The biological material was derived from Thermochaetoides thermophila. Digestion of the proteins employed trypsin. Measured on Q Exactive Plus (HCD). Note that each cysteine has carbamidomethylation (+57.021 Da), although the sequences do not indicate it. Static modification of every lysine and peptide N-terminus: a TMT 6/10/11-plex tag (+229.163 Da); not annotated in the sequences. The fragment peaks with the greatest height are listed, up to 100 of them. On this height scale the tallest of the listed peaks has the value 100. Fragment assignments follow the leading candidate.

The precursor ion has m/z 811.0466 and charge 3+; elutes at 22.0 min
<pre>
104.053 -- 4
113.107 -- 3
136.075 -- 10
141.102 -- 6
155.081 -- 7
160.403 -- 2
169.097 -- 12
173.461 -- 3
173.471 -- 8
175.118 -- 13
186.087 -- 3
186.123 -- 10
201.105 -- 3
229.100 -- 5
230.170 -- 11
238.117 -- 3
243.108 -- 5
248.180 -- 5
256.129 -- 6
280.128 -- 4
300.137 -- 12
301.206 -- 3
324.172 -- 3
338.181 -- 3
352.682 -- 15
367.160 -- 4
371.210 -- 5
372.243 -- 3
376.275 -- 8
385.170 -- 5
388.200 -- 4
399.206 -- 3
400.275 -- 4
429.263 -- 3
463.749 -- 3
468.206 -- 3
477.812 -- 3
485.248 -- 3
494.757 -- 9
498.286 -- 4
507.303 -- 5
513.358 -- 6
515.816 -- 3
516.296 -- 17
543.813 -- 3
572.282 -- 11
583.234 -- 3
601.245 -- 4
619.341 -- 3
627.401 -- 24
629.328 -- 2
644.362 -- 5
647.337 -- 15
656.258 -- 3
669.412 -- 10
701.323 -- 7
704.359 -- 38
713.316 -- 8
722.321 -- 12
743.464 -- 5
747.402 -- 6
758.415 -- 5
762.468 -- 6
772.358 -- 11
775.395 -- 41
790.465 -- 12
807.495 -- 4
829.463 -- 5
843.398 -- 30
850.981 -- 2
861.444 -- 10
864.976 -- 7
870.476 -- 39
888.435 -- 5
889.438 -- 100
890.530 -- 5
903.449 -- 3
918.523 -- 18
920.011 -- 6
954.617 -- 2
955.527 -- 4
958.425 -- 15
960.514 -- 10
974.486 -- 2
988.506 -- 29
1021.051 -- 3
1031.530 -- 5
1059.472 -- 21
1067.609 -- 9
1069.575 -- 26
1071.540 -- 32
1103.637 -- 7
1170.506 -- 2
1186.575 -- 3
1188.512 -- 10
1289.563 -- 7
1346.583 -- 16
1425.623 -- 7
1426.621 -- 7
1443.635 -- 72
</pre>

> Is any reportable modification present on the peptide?
No modifications to list.

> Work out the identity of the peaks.
y1+ +R (175.118), y2+ +Y (338.181), y3+ +F (485.248), y4+ +S (572.282), y5+ +E (701.323), y6+ +A (772.358), y7+ +A (843.398), y8+ +D (958.425), y9+ +T (1059.472), y10+ +E (1188.512), y11+ +T (1289.563), y12+ +G (1346.583), y13+ +P (1443.635), y13++ (722.321), b1+ +A (301.206), b2+ +A (372.243), b3+ +G (429.263), b4+ +S (516.296), b5+ +M (647.337), b6+ +G (704.359), b7+ +A (775.395), b8+ +N (889.438), b9+ +V (988.506), y10-H2O+ (1170.506), y13-H2O+ (1425.623), y13-H2O++ (713.316), b4-H2O+ (498.286), b5-H2O+ (629.328), a5+ (619.341), a7+ (747.402), a8+ (861.444), a9+ (960.514), internal PG (155.081), internal AN (186.087), internal PGT-H2O (238.117), internal GAN (243.108), internal PGT (256.129), internal PGTE (385.170), internal PGTETD (601.245), Imm-M (104.053), Imm-Y (136.075), whole tag (230.170), y13-H2O+ isotope (1426.621)

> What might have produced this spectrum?
#1 AAGSMGANVPGTETDAAESFYR | high, 99%

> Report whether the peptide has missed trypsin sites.
Count: 0.

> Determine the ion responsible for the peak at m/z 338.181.
The annotation at m/z 338.181 is y2+, which stands for the last 2 residues (YR), charge 1+.

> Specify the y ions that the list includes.
y1, y2, y3, y4, y5, y6, y7, y8, y9, y10, y11, y12 and y13.